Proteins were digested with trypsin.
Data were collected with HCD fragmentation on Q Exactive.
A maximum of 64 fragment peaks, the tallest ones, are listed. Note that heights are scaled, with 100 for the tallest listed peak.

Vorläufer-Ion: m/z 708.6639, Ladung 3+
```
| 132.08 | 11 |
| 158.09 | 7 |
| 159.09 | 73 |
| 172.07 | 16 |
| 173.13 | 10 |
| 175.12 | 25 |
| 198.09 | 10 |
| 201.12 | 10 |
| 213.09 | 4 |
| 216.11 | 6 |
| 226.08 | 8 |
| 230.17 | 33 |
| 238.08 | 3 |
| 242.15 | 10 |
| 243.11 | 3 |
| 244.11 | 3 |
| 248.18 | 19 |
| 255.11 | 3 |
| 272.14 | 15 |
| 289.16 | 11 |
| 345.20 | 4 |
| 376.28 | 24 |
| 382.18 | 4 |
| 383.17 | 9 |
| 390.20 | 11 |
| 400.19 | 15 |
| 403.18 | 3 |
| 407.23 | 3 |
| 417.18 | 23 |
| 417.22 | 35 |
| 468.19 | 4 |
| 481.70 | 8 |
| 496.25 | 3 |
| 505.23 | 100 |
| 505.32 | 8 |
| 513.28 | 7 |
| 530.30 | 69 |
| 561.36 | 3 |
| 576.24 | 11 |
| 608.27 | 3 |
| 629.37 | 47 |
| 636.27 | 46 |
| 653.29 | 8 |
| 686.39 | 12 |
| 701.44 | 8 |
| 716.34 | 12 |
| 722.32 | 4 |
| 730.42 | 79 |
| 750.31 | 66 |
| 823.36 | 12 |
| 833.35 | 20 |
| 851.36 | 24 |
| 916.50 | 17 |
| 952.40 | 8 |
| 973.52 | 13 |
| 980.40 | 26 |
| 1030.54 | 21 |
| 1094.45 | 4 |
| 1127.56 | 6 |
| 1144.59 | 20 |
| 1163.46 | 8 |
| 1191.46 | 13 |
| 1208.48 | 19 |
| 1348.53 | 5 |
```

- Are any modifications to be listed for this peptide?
  Yes, list a TMT 6/10/11-plex tag on the N-terminus and carbamidomethylation on C1.

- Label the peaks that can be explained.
  y1 175.12, y2 289.16, y3 417.22, y4 530.30, y5 629.37, y6 730.42, y7 916.50, y8 973.52, y9 1030.54, y10 1144.59, b1 390.20, b2 505.23, b3 636.27, b4 750.31, b5 851.36, b6 980.40, b7 1094.45, b9 1208.48, y1-NH3 158.09, y2-NH3 272.14, y3-NH3 400.19, y4-NH3 513.28, y10-NH3 1127.56, b5-H2O 833.35, b9-NH3 1191.46, a3 608.27, a4 722.32, a5 823.36, a6 952.40, internal-NG 172.07, internal-TV-CO 173.13, internal-TV 201.12, internal-GW-CO 216.11, internal-IQ 242.15, internal-QN 243.11, internal-GW 244.11, Imm-W 159.09, whole tag 230.17

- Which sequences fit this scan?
  (+229.16)-C(+57.02)DMNTENGGWTVIQNR (confidence 99%)